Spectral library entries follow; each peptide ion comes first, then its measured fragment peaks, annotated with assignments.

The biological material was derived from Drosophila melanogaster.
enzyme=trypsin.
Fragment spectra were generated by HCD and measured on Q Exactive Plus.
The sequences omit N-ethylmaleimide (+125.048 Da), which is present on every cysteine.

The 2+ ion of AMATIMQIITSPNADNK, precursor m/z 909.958
129.103 293 <y1-H2O>
136.076 168
175.090 126 <a2>
175.119 237
203.085 238 <b2>
215.139 132 <int. TI>
260.107 133 <int. MQ>
261.156 166 <y2>
268.165 105
274.122 137 <b3>
286.123 109
357.159 534 <b4-H2O>
373.191 106 <int. IMQ>
375.170 309 <b4>
376.185 140 <y3>
470.243 505 <b5-H2O>
488.254 213 <b5>
518.745 108
533.284 428
601.283 148 <b6-H2O>
641.289 160 <y6-NH3>
658.315 848 <y6>
729.344 103 <b7-H2O>
734.312 124
745.348 682 <y7>
811.373 106
839.438 103
842.423 126 <b8-H2O>
846.395 767 <y8>
860.440 212 <b8>
959.479 1000 <y9>
1036.483 177
1072.566 573 <y10>
1093.506 239
1183.597 232 <y11-NH3>
1192.137 116
1200.624 322 <y11>
1320.634 182
1331.663 751 <y12>
1444.752 137 <y13>
Match probability: 99%